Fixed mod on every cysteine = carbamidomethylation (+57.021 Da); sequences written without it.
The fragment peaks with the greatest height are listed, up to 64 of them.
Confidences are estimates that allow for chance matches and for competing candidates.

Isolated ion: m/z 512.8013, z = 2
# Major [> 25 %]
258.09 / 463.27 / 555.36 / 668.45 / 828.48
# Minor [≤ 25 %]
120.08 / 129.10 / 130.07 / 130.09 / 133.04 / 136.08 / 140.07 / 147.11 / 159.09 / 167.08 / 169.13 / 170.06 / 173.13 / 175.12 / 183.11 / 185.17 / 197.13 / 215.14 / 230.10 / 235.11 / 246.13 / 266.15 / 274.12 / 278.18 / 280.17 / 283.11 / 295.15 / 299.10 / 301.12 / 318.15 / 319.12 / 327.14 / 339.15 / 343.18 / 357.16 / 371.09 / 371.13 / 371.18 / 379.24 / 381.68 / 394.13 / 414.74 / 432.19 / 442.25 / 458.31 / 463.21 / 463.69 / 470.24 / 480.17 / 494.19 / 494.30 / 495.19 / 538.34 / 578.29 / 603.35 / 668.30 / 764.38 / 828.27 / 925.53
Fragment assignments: 175.12 -> y(1) | 458.31 -> y(4) | 555.36 -> y(5) | 278.18 -> y(5)(2+) | 668.45 -> y(6) | 828.48 -> y(7) | 414.74 -> y(7)(2+) | 925.53 -> y(8) | 463.27 -> y(8)(2+) | 197.13 -> b(2) | 357.16 -> b(3) | 470.24 -> b(4) | 538.34 -> y(5)-17 | 339.15 -> b(3)-18 | 169.13 -> a(2) | 442.25 -> a(4) | 230.10 -> PC-28 internal | 246.13 -> CI-28 internal | 258.09 -> PC internal | 274.12 -> CI internal | 371.18 -> PCI internal | 133.04 -> imm. C(cam)
Call: VPCIPALVR
How sure: near certain, 99%
Modified residues: only the fixed ones | Chemical formula: C46H81N13O11S | Monoisotopic mass: 1023.5899 Da | Error: -1.8 ppm | Organism: Aspergillus oryzae | Observed mass: 1023.588 Da | Residues the ladder does not order: A6-V8

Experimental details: The study's record names Lathyrus oleraceus and Aspergillus oryzae RIB40. Experimental condition: material: aqueous extract of colonized pea; time: 7 days; medium: whole yellow pea (solid-state fermentation). The enzyme used for digestion was trypsin. Data acquired on Orbitrap Exploris 480.